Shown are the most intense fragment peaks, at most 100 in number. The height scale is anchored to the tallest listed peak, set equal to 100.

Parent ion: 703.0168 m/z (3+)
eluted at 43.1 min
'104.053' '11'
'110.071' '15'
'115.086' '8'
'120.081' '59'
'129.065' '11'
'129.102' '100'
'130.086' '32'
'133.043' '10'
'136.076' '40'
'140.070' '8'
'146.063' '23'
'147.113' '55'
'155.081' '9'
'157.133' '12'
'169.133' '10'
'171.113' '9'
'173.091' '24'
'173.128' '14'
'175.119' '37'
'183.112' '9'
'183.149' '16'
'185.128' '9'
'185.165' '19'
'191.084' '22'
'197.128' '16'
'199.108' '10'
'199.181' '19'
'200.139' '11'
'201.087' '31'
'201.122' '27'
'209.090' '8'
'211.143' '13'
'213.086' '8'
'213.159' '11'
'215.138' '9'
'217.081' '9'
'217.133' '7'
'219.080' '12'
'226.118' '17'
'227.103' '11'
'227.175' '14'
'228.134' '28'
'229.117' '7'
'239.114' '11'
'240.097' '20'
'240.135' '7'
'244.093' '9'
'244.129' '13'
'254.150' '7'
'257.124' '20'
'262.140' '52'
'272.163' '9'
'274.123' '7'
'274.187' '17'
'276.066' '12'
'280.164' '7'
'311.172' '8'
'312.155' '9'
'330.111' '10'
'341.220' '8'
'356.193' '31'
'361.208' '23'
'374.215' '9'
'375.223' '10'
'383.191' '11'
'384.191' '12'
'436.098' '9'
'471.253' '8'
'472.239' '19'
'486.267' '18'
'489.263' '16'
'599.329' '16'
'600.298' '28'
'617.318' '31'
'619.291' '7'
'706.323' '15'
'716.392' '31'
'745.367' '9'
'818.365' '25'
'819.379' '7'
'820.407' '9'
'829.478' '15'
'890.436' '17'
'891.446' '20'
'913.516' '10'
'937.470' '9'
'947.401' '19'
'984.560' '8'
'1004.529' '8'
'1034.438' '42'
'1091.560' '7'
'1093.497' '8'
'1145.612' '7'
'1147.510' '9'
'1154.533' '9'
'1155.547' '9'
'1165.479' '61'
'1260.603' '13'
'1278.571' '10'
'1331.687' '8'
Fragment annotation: y1 +K (147.11), y2 +D (262.14), y3 +V (361.21), y4 +Q (489.26), y6 +VQ (716.39), y7 +L (829.48), b2 +MS (219.08), b9 (1165.48), b10 +L (1278.57), y1-H2O (129.10), y1-NH3 (130.09), y2-H2O (244.13), y4-H2O (471.25), y4-NH3 (472.24), y5-NH3 (600.30), b3-H2O (330.11), a2 (191.08), internal LVQ (341.22), internal VQQ (356.19), internal C[Carbamidomethyl]C[Carbamidomethyl]D (436.10), internal SELR (486.27), immonium M (104.05), immonium C(cam) (133.04)
Leading candidate: MSELRLC[Carbamidomethyl]C[Carbamidomethyl]DLLVQQVDK, probability 99%
Mods: carbamidomethylation on C7 and carbamidomethylation on C8 | Chemical formula: C87H151N25O29S3 | Calculated monoisotopic mass: 2106.0272 Da | Precursor error: +0.7 ppm | Cleavages seen: 8 of 16 | Observed mass: 2106.029 Da | Stretches of unproven order: M1-S2, E3-D9, V12-Q13

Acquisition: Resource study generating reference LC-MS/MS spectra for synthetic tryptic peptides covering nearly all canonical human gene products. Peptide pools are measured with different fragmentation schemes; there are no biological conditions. Sample conditions: run type: standard. MS/MS fragmentation: HCD. The sample consists of synthetic peptides.